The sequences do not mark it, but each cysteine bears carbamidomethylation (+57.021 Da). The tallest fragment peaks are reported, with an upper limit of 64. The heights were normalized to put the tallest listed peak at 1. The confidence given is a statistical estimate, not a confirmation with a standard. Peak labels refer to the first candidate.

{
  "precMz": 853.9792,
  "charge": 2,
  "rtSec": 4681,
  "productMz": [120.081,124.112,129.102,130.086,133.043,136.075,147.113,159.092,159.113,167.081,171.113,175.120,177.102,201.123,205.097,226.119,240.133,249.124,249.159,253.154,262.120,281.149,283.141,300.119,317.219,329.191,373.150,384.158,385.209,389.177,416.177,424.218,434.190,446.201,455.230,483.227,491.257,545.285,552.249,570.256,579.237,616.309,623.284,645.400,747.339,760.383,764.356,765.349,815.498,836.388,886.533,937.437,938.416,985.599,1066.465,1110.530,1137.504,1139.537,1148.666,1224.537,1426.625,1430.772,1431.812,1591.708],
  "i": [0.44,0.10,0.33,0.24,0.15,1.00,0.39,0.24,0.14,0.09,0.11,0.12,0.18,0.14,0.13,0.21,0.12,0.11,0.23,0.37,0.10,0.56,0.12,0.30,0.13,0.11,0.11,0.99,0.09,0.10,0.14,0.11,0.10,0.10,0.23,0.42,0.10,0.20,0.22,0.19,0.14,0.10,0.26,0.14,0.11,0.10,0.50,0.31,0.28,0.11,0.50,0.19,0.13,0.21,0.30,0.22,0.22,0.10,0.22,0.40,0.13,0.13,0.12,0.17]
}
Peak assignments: y1 147.113, y2 317.219, y5 645.400, y7 815.498, y8 886.533, y9 985.599, y10 1148.666, y1-H2O 129.102, y1-NH3 130.086, a2 249.159, internal GPQ 283.141, internal GPQY 446.201, internal PQYVAG 616.309, imm. Y 136.075
ID: YLGPQYVAGITNLK[+42.0106]K
Probability correct: 0.90
Mods: acetylation on K14
Share of listed intensity explained: 28%
Backbone bonds with an ion: 7 of 14
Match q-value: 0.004
From protein: Lactotransferrin (LTF, P02788)
Neutral mass: 1705.944 Da
Residues whose order the peaks leave open: Y1-Q5, G9-I10, T11-L13

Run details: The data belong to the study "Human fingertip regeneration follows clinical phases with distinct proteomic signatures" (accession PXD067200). The origin of the sample is Homo sapiens. Recorded for this sample: material: wound fluid; clinical group: fingertip amputation wound; treatment: silicone finger cap. The peptides come from proteins digested with trypsin. Instrument: Q Exactive HF.